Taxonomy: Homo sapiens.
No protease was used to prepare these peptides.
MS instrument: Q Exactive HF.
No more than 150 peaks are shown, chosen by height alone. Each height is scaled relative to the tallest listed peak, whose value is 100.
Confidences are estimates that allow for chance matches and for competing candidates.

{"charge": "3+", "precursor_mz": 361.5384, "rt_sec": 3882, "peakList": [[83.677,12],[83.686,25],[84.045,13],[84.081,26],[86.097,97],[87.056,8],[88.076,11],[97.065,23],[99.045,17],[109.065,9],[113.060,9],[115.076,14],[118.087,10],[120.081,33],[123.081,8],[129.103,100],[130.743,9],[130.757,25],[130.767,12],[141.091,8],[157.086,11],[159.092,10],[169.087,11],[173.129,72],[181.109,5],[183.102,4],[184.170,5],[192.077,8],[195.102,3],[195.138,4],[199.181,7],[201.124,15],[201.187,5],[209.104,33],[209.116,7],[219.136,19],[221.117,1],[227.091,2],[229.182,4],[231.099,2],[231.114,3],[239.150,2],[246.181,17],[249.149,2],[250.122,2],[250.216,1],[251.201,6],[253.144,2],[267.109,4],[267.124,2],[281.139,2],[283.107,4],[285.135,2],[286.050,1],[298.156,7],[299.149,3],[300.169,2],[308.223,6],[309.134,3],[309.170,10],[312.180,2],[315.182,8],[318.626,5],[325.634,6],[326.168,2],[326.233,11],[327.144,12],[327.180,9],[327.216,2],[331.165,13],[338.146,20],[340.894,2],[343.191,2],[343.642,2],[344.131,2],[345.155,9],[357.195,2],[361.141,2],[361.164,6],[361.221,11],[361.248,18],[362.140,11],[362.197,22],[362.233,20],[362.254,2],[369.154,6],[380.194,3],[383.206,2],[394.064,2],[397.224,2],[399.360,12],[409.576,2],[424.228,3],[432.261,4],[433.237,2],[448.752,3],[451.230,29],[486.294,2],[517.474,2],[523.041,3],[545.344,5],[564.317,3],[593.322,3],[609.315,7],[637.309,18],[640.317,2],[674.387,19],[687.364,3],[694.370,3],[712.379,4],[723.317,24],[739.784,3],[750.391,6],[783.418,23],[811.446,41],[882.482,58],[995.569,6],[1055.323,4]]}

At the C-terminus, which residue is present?
Valine (V).

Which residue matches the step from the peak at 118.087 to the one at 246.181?
Gap 128.094: lysine (K), residue mass 128.095.

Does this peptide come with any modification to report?
No modifications to list.

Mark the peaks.
immonium L/I 86.097
a2 173.129
y7 882.482
y6 811.446
int. LAHE 451.230
immonium K-NH3 84.081
int. AHE 338.146
y5 674.387
y2 246.181
b2 201.124
immonium E-H2O 84.045
immonium W 159.092
y1 118.087
y8 995.569
y4 545.344
y3 432.261
int. HEL 380.194
y7-NH3^2 433.237
y6-H2O^2 397.224

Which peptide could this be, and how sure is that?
{"SLAHELWKV": 0.99}

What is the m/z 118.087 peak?
mz=118.087; ion=y1; description=the last residue (V), charge 1+